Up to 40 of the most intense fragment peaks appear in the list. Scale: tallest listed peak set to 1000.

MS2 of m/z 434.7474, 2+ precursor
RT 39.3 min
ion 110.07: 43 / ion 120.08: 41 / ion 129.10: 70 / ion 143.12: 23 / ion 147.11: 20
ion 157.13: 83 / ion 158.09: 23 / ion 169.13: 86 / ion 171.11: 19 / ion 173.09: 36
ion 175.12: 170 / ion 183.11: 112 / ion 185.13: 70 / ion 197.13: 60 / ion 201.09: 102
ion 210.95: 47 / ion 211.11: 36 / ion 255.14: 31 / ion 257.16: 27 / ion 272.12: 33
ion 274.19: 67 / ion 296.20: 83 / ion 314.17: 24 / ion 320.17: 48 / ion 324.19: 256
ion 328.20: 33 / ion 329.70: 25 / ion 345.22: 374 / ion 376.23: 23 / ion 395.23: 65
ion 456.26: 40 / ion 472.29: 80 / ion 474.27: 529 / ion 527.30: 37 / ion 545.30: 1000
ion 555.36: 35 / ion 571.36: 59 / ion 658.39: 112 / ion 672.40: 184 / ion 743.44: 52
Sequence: (-17.03)-QVIAEAVR (almost certain)
PTMs: cyclisation to pyroglutamate on the N-terminus; Theoretical neutral mass: 867.4814 Da; Matched intensity: 79%; Protein: T-complex protein 1 subunit eta (CCT7, Q99832); Measured neutral mass: 867.480 Da; Order taken from the database: Q1-V2
Fragment matches:
ion 110.07: 43 unassigned / ion 120.08: 41 unassigned / ion 129.10: 70 unassigned / ion 143.12: 23 AV-CO internal / ion 147.11: 20 unassigned
ion 157.13: 83 IA-CO internal / ion 158.09: 23 y1-NH3 / ion 169.13: 86 unassigned / ion 171.11: 19 AV internal / ion 173.09: 36 AE-CO internal
ion 175.12: 170 y1 / ion 183.11: 112 a2 / ion 185.13: 70 IA internal / ion 197.13: 60 unassigned / ion 201.09: 102 AE internal
ion 210.95: 47 unassigned / ion 211.11: 36 b2 / ion 255.14: 31 unassigned / ion 257.16: 27 y2-NH3 / ion 272.12: 33 AEA internal
ion 274.19: 67 y2 / ion 296.20: 83 a3 / ion 314.17: 24 IAE internal / ion 320.17: 48 unassigned / ion 324.19: 256 b3
ion 328.20: 33 y3-NH3 / ion 329.70: 25 y6++ / ion 345.22: 374 y3 / ion 376.23: 23 unassigned / ion 395.23: 65 b4
ion 456.26: 40 y4-H2O / ion 472.29: 80 unassigned / ion 474.27: 529 y4 / ion 527.30: 37 y5-H2O / ion 545.30: 1000 y5
ion 555.36: 35 unassigned / ion 571.36: 59 unassigned / ion 658.39: 112 y6 / ion 672.40: 184 unassigned / ion 743.44: 52 unassigned

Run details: Source species: Homo sapiens. The peptide ions were fragmented by HCD.